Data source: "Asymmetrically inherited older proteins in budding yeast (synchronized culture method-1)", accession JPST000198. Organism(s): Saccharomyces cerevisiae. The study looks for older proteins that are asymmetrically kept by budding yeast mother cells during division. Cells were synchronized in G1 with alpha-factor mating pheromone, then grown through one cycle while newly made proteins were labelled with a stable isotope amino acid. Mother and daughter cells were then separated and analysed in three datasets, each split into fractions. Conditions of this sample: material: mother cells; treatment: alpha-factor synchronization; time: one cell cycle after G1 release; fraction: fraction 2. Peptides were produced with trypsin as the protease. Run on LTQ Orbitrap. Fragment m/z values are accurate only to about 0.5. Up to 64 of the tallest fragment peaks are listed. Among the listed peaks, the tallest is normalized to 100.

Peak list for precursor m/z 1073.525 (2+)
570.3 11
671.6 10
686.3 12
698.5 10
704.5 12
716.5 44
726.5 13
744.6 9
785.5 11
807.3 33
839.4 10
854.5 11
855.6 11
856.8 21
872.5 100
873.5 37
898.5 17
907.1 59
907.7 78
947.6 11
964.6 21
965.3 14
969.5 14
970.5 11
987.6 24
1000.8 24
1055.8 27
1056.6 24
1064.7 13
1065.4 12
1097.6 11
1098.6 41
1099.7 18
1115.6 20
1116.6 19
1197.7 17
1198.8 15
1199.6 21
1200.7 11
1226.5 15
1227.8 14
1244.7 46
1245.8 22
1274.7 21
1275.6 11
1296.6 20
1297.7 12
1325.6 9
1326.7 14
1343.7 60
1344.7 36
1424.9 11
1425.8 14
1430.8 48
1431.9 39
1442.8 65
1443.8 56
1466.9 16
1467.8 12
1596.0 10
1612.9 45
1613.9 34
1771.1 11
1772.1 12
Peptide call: FADTVGIVVEQDRPGGENDK
Estimated probability: 99%
Formula: C91H144N26O34
Monoisotopic mass: 2145.0338 Da
Protein match: 3-hydroxyanthranilate 3,4-dioxygenase (BNA1, P47096)
Measured neutral mass: 2145.035 Da
Fragment annotation: y7-H2O at 698.5, b7 at 704.5, y7 at 716.5, b8-H2O at 785.5, y15++ at 807.3, y8-H2O at 854.5, y8-NH3 at 855.6, y8 at 872.5, y8 M+1 at 873.5, y17++ at 907.1, y18++ at 964.6, y9-H2O at 969.5, y9 at 987.6, parent-H2O++ at 1064.7, y10-H2O at 1097.6, y10-NH3 at 1098.6, y10-NH3 M+1 at 1099.7, y10 at 1115.6, y11 at 1244.7, y11 M+1 at 1245.8, b12 at 1274.7, b12 M+1 at 1275.6, y12-NH3 at 1326.7, y12 at 1343.7, y12 M+1 at 1344.7, y13-NH3 at 1425.8, b13 at 1430.8, b13 M+1 at 1431.9, y13 at 1442.8, y13 M+1 at 1443.8, y15 at 1612.9, y15 M+1 at 1613.9, b17 at 1771.1, b17 M+1 at 1772.1